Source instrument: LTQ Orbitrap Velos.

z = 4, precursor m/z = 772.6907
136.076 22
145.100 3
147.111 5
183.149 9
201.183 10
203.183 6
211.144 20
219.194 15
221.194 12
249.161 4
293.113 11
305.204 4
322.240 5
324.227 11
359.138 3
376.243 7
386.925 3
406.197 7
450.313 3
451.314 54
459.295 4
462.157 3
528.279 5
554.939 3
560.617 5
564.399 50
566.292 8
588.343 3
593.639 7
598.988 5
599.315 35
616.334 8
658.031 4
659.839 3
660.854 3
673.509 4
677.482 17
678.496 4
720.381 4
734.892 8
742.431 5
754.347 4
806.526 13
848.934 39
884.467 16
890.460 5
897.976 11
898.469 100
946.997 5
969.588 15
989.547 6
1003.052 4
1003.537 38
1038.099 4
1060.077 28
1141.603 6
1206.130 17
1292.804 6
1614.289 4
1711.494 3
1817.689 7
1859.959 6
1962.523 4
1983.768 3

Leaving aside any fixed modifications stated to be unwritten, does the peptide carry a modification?
Yes. Modification(s): an iTRAQ 8-plex tag on the N-terminus, an iTRAQ 8-plex tag on K8 and an iTRAQ 8-plex tag on K19.

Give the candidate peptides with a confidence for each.
(+304.21)-ASEQSNDK(+304.21)NNVPLLYEILK(+304.21)
Estimated confidence: very strong, 99%
Alternatives: none close

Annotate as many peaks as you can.
m/z 136.076: immonium Y
m/z 183.149: internal PL-CO
m/z 211.144: internal PL
m/z 293.113: internal YE
m/z 324.227: internal PLL
m/z 376.243: b1
m/z 406.197: internal LYE
m/z 451.314: y1
m/z 564.399: y2
m/z 616.334: internal PLLYE
m/z 677.482: y3
m/z 678.496: y3+i
m/z 720.381: b4
m/z 734.892: b8²⁺
m/z 806.526: y4
m/z 848.934: b10²⁺
m/z 898.469: b11²⁺
m/z 946.997: b12²⁺
m/z 969.588: y5
m/z 1003.537: b13²⁺
m/z 1060.077: b14²⁺
m/z 1141.603: b15²⁺
m/z 1206.130: b16²⁺
m/z 1292.804: y8

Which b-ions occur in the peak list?
b1, b4, b8, b10, b11, b12, b13, b14, b15 and b16.

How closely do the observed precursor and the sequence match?
We calculate m/z 772.6918, so the error is -1.4 ppm.

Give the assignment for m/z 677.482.
It is y3 at m/z 677.482: the last 3 residues (ILK), charge 1+.